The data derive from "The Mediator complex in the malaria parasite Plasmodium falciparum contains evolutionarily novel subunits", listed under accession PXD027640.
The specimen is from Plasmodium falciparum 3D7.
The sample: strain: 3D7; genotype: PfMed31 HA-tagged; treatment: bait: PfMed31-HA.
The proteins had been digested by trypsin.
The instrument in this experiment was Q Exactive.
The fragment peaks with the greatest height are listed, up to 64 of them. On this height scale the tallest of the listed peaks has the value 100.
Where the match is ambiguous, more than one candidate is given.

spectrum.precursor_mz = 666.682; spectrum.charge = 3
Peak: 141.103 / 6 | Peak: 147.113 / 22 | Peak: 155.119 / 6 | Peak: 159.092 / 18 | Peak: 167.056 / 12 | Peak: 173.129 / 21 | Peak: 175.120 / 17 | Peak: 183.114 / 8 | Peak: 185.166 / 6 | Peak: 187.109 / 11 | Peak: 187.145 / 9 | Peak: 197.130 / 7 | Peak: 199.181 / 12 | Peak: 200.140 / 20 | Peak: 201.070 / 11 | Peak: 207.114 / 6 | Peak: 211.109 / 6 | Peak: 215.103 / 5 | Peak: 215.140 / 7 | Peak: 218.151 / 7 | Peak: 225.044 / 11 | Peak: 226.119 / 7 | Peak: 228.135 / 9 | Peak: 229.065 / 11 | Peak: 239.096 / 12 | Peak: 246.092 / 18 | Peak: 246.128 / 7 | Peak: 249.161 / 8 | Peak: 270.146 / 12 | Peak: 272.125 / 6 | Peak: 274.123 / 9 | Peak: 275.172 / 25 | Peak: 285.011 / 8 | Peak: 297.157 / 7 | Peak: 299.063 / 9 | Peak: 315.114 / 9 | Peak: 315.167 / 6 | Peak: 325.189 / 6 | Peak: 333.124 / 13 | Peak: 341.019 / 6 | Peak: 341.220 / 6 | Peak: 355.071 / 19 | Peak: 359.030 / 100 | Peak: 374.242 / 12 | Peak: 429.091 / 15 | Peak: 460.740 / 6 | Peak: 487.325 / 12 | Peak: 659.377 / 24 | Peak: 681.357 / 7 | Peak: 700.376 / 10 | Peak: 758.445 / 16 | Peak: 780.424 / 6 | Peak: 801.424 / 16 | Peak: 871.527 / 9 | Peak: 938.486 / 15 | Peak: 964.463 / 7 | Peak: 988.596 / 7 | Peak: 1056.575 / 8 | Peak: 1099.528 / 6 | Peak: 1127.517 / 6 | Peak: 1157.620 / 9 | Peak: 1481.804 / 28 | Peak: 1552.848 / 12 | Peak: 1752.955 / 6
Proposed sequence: no confident match
Neutral mass: 1997.024 Da